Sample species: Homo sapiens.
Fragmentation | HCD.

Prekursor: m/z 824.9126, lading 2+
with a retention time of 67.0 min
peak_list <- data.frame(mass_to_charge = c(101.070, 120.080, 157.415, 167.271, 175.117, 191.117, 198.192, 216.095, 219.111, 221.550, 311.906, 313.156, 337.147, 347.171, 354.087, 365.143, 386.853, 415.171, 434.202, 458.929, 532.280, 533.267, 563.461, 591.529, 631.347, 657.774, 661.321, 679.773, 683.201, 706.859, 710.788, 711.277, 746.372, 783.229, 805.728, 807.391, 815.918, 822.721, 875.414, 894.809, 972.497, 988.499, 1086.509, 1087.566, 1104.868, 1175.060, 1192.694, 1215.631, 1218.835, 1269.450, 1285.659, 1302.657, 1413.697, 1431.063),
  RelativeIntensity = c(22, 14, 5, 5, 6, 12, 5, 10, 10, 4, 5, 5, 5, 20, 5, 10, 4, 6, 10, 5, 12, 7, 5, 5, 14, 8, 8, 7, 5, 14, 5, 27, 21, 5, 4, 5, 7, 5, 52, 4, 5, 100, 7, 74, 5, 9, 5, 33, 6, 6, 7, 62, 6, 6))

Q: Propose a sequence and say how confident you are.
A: FAQSQVLEDVSQAAR
Est. probability: 99%

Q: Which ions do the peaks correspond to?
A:
ion	m/z
Q immonium	101.070
F immonium	120.080
y1	175.117
a2	191.117
internal QS	216.095
b2	219.111
b3	347.171
b4	434.202
y5	532.280
y6	631.347
b6	661.321
y13-H2O(2+)	706.859
y7	746.372
y8	875.414
y9	988.499
y10	1087.566
y11	1215.631
y12	1302.657
y13-NH3	1413.697